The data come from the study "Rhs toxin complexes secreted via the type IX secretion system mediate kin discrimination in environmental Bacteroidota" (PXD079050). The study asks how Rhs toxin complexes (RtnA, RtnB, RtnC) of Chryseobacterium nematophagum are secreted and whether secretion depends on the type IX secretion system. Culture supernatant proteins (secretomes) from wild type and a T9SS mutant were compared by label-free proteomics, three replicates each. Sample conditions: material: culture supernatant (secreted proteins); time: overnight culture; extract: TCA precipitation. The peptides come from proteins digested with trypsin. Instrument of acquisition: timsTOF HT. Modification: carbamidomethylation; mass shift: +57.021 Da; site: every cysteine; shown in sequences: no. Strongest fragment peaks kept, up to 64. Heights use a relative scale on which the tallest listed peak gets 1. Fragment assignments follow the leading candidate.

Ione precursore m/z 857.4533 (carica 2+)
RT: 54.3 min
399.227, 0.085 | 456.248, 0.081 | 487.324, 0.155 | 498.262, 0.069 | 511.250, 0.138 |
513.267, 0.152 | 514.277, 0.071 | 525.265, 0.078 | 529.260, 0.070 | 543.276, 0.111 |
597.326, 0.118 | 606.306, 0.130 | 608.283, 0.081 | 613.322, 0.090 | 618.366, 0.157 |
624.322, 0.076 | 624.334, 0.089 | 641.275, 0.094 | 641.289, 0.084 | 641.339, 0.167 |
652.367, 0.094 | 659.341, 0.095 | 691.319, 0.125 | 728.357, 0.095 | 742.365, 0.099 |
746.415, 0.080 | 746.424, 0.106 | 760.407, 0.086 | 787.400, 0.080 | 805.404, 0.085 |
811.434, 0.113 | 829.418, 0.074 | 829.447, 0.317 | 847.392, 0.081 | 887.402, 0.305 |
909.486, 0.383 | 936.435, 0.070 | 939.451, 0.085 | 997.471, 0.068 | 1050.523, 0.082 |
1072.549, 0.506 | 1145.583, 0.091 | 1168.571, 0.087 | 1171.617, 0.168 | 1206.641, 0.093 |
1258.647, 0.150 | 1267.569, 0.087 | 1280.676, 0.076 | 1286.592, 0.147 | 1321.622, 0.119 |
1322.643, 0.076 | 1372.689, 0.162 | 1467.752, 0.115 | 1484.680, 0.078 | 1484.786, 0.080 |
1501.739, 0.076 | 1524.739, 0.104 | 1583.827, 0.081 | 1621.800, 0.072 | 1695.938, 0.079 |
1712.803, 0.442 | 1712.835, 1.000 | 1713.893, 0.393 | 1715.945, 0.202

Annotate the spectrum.
b4 456.25, y5 487.32, b5-H2O 525.27, b5 543.28, y6 618.37, b6-H2O 624.33, y7 746.42, b7-H2O 787.40, b7 805.40, y8 909.49, y9 1072.55, y10 1171.62, y11 1258.65, b11-NH3 1267.57, y12 1372.69, y13-H2O 1467.75, precursor 1713.89

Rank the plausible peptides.
LDINSVYYQMGIGLK
Estimated probability: 99%

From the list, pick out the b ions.
b4, b5 and b7.